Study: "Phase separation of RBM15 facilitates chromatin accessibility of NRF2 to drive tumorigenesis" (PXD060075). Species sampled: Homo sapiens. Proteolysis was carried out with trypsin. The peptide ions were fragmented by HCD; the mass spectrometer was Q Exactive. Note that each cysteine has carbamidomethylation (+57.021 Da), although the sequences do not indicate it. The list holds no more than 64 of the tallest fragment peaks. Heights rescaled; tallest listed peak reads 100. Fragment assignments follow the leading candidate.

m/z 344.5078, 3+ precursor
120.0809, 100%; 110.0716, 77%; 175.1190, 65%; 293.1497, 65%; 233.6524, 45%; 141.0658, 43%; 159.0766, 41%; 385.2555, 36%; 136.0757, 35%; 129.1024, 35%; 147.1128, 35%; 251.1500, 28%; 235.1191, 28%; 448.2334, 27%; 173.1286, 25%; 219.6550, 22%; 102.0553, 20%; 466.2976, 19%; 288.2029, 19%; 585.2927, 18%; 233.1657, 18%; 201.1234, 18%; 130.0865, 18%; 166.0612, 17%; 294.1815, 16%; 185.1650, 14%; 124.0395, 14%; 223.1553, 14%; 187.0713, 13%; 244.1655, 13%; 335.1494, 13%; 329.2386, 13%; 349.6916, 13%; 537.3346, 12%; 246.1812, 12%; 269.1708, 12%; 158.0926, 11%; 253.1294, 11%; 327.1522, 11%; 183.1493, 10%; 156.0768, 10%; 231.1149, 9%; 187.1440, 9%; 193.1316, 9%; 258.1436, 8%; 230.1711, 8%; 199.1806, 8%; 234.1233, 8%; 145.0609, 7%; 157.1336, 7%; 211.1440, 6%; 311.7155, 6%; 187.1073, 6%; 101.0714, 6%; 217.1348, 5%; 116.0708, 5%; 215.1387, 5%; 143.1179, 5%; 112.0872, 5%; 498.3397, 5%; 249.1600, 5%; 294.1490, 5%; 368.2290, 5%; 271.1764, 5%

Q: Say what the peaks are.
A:
E immonium 102.0553
H immonium 110.0716
R-NH3 immonium 112.0872
F immonium 120.0809
y1-NH3 158.0926
a2 159.0766
y1 175.1190
b2 187.0713
y4²⁺ 293.1497
y2 335.1494
y5²⁺ 349.6916
y3 448.2334
y4 585.2927

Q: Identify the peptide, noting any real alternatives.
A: GEFLHLCR
Reliability: 0.99

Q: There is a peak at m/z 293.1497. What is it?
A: What appears at m/z 293.1497 is y4²⁺, namely the last 4 residues (HLCR), charge 2+.

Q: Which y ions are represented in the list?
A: y1, y2, y3, y4 and y5.